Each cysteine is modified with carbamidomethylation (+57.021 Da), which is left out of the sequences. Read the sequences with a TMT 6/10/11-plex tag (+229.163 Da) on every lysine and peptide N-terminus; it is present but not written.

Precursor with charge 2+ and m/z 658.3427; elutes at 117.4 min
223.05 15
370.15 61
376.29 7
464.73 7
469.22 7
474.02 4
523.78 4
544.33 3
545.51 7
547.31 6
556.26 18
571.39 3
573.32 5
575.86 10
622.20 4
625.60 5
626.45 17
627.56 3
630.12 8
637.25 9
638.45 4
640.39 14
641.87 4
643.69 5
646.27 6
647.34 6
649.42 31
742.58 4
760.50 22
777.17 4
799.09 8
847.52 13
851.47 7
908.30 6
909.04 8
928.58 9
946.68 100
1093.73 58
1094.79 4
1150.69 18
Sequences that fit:
* TGTGTLSVFGM[Oxidation]: very high, 99%
PTMs: oxidation on M11
Formula: C54[13C]4H95N12[15N]O19S
Explained intensity: 68%
Specificity: one end was not made by the enzyme
Fragment matches: 223.05 y2 | 370.15 y3 | 469.22 y4 | 556.26 y5 | 647.34 b5 | 760.50 b6 | 847.52 b7 | 946.68 b8 | 1093.73 b9 | 1150.69 b10 | 742.58 b6-H2O | 928.58 y9 or b8-H2O | 649.42 precursor-H2O++ | 1094.79 b9 M+1

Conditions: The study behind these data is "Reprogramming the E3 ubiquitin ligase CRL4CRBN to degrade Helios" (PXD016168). The sample analysed here came from Homo sapiens. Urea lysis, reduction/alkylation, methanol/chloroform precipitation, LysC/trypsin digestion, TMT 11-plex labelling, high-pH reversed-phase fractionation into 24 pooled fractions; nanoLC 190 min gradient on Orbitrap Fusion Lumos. Sample details: run type: fraction series; strain: Jurkat; material: cells; health: T-cell acute lymphoblastic leukemia cell line; time: 4 hours; tmt channels: vehicle (DMSO) x3, ALV1 1 µM, ALV2 1 µM; fraction: 16. Protease used: trypsin. Precursors were fragmented using CID; instrument: Orbitrap Fusion Lumos. The fragment scans are low resolution (about ±0.5 m/z).